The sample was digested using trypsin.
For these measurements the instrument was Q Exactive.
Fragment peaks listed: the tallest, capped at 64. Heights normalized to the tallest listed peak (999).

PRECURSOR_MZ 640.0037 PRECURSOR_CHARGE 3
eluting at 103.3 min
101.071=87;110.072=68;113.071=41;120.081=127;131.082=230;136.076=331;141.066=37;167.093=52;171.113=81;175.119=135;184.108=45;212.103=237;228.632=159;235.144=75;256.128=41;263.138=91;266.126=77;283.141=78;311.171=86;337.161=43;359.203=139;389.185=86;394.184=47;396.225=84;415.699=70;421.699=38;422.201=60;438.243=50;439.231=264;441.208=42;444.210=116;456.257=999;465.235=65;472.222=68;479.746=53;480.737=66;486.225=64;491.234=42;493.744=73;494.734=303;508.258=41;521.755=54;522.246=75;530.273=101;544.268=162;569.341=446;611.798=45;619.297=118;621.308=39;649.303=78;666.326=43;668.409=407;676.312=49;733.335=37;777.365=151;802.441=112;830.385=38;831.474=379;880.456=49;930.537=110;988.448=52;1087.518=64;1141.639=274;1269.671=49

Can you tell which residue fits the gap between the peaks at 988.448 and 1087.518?
The gap amounts to 99.070; the matching residue is valine (V) at residue mass 99.068.

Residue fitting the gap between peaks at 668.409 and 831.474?
Delta = 163.065; match: tyrosine (Y) (residue mass 163.063).

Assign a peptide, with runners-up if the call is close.
[Carbamidomethyl]-TPGQAHQPNVYVLPPSR
Estimated probability: 85%
Not ruled out: nothing close

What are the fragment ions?
imm Q 101.071
imm H 110.072
a1 131.082
imm Y 136.076
y1 175.119
PN-CO internal 184.108
PN internal 212.103
y4 2+ 228.632
VY-CO internal 235.144
b2 256.128
VY internal 263.138
HQ internal 266.126
PGQ internal 283.141
PNV internal 311.171
QAH internal 337.161
y3 359.203
b7 2+ 389.185
GQAH internal 394.184
y4-H2O 438.243
y4-NH3 439.231
b4 441.208
y4 456.257
b9-NH3 2+ 486.225
PGQAH internal 491.234
b9 2+ 494.734
b10 2+ 544.268
y5 569.341
PGQAHQ internal 619.297
a6 621.308
b6 649.303
b12-H2O 2+ 666.326
y6 668.409
b7 777.365
y7 831.474
y16 2+ 880.456
y8 930.537
b9 988.448
b10 1087.518
y10 1141.639

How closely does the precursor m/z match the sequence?
Referenced to the computed m/z of 640.0025, the error is +1.9 ppm.

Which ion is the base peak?
m/z: 456.257 | Ion: y4 | Description: the last 4 residues (PPSR), charge 1+

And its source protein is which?
Ig-like domain-containing protein (A0A8I3P3U9), residues 362 to 378; it is shared, with other genes numbering 6.